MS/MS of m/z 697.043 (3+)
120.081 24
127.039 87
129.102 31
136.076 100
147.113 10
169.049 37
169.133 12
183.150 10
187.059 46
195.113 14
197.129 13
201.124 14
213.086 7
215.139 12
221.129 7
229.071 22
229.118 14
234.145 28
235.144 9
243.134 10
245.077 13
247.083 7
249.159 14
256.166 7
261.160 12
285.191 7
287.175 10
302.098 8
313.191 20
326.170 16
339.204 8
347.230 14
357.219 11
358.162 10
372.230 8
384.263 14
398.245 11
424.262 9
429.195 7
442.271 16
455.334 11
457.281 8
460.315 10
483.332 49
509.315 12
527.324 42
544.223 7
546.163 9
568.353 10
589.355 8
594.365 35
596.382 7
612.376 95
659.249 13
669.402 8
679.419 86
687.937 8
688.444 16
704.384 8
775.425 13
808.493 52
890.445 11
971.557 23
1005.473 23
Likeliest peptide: KGVVVPVEYLDDADELISK
Confidence in the match: 99%
Modified residues: none
Calculated mass: 2088.0991 Da
Measured neutral mass: 2088.107 Da
Matched peaks:
Imm-Y 136.076
b8 808.493
b5 483.332
y1-H2O 129.102
y2 234.145
b9 971.557
y9 1005.473
int. PVE 326.170
y3 347.230
b4 384.263
y7 775.425
y8 890.445
a5 455.334
y4 460.315
y1 147.113
int. DEL 358.162
y6 704.384
y5 589.355
int. DDA 302.098
int. GVV 256.166
b3 285.191

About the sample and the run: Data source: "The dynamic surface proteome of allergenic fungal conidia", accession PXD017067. Experimental condition: organism: Alternaria alternata; material: resting conidia. Enzymatic digestion was performed using trypsin. Instrument = Q Exactive.